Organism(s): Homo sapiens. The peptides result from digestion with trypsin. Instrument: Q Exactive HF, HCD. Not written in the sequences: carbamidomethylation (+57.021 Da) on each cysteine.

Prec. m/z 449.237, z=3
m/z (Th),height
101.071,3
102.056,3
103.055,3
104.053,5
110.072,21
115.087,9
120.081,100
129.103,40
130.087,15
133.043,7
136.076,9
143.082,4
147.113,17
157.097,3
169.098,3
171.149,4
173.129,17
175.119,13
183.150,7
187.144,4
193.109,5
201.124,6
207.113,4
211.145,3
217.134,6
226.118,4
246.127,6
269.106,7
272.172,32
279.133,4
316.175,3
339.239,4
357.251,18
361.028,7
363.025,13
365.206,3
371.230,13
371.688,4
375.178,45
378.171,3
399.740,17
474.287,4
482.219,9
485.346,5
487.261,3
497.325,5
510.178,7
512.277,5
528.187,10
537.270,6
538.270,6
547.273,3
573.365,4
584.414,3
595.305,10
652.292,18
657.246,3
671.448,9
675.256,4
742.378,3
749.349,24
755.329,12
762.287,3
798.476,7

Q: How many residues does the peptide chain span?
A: Its length is 12 residues.

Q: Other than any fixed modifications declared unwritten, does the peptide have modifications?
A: No, none to report.

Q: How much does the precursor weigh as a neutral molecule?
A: Using (m/z − 1.00728) × 3, the mass is 1344.689 Da.

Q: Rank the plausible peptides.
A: HMDGSFSVKPLK 99%

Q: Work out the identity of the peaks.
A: imm. M 104.053, imm. H 110.072, imm. F 120.081, y_1-18 129.103, y_1-17 130.087, y_1 147.113, b_2 269.106, y_3-18 339.239, y_3 357.251, y_4 485.346, b_5-18 510.178, b_5 528.187, y_5 584.414, b_6-18 657.246, y_6 671.448, b_6 675.256, b_7 762.287

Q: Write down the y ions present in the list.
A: y1, y3, y4, y5 and y6.